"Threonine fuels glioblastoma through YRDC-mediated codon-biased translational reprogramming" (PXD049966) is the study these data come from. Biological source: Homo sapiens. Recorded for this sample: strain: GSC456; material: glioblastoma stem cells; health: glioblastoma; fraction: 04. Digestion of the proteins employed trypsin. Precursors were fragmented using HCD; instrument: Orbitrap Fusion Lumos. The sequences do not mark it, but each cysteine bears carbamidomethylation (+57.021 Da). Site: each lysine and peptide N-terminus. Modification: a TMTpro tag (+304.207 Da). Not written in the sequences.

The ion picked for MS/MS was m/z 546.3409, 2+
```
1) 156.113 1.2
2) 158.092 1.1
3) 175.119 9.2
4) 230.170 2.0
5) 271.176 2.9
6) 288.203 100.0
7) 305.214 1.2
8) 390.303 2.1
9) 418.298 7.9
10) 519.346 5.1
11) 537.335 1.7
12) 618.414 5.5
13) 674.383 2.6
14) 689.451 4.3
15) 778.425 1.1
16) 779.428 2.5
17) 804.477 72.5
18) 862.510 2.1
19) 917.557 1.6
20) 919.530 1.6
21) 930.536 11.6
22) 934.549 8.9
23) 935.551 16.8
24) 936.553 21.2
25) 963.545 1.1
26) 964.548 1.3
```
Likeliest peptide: LTVADIR
Match probability: 98%
Competing matches: none
PTMs: only the fixed ones
Formula: C42[13C]7H87N11[15N]2O14
Explained intensity: 75%
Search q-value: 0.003
What each peak is: 158.092 y1-NH3; 175.119 y1; 271.176 y2-NH3; 288.203 y2; 305.214 cleaved tag; 390.303 a1; 418.298 b1; 519.346 b2; 537.335 precursor-H2O++; 618.414 b3; 674.383 y6; 689.451 b4; 804.477 b5; 917.557 b6